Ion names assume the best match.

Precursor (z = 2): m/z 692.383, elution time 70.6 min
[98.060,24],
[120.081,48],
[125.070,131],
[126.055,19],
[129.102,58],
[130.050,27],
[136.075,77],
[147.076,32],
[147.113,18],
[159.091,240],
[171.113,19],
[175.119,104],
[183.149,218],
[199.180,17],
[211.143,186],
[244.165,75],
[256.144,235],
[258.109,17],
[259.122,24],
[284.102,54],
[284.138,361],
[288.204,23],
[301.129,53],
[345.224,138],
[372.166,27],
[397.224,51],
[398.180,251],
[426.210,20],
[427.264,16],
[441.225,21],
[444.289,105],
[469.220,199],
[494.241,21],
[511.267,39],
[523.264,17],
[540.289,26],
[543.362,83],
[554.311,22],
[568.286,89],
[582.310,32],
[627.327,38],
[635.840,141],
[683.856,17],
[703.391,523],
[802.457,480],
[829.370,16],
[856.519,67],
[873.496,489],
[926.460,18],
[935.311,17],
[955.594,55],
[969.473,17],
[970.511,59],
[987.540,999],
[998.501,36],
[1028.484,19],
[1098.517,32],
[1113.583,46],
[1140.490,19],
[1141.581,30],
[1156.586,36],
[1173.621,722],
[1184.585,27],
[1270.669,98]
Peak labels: y9 at 987.540, y10 at 1173.621, y6 at 703.391, y8 at 873.496, y7 at 802.457, int(PW) at 284.138, int(PWN) at 398.180, imm. W at 159.091, int(PW-CO) at 256.144, a2 at 183.149, int(PWNA) at 469.220, b2 at 211.143, y11++ at 635.840, y3 at 345.224, y4 at 444.289, y1 at 175.119, y11 at 1270.669, int(PWNAV) at 568.286, y5 at 543.362, y9-NH3 at 970.511, int(WN) at 301.129, b3 at 397.224, b4 at 511.267, y11-NH3++ at 627.327, y10-NH3 at 1156.586, b5 at 582.310, int(WNA) at 372.166, y2 at 288.204, a5 at 554.311, b4-NH3 at 494.241, int(AV) at 171.113, y4-NH3 at 427.264
Best hit: IPWNAVC(+57.02)VVGLR
P(correct): 99%
Could also be: none
PTMs: carbamidomethylation on C7 | Chemical formula: C63H102N18O15S | Monoisotopic mass: 1382.7493 Da | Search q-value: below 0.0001 | Observed mass: 1382.751 Da | Stretches of unproven order: none

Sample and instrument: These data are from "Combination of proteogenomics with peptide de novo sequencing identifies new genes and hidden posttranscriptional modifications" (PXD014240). Species: Sordaria macrospora. The peptides come from proteins digested with trypsin.